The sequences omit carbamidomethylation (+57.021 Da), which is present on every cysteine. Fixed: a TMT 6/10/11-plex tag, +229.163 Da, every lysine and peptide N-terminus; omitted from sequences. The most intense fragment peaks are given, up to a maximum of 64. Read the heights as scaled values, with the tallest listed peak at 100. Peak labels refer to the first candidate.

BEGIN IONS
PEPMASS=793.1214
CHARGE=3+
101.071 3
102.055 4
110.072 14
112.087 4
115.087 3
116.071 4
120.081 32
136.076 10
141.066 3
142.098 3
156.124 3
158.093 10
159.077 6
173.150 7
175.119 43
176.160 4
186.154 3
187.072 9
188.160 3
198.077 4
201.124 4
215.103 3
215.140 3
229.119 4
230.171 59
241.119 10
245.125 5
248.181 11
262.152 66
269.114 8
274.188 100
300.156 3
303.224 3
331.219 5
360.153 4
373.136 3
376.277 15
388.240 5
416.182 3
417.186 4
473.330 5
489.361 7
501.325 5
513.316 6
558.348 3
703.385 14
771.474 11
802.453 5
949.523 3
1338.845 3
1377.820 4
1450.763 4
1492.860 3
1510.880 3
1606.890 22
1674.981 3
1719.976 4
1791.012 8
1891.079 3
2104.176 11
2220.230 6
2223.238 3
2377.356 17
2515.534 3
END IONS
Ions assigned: 175.119 (y1) | 274.188 (y2) | 771.474 (y7) | 1674.981 (y13) | 331.219 (b1) | 388.240 (b2) | 501.325 (b3) | 703.385 (b5) | 802.453 (b6) | 949.523 (b7) | 1377.820 (b9) | 1606.890 (b11) | 1719.976 (b12) | 1791.012 (b13) | 2104.176 (b16) | 158.093 (y1-NH3) | 303.224 (a1) | 473.330 (a3) | 2377.356 (precursor) | 201.124 (internal-IS) | 215.103 (internal-DV) | 229.119 (internal-DL) | 300.156 (internal-DLA) | 112.087 (imm(R-NH3)) | 120.081 (imm(F)) | 230.171 (tag ion)
Proposed sequence: TGISDVFAKNDLAVVDVR
Est. probability: 99%
Mods: only the fixed ones; Monoisotopic mass: 2376.3419 Da; Precursor error: +0.2 ppm; Explained intensity: 60%; Protein match: Nucleolin (NCL, P19338); Residues: 325-342; Species: Homo sapiens; Observed mass: 2376.342 Da; Order not shown by the fragments: S4-D5, A8-K9, N10-D11, V14-D16

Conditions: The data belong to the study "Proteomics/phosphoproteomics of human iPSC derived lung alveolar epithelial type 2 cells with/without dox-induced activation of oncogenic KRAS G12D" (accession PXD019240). The biological source of the sample is Homo sapiens. Digestion was done with trypsin. Spectra were acquired on Q Exactive HF-X. Where isotope peaks gave a fragment's charge, it was converted to its singly charged m/z.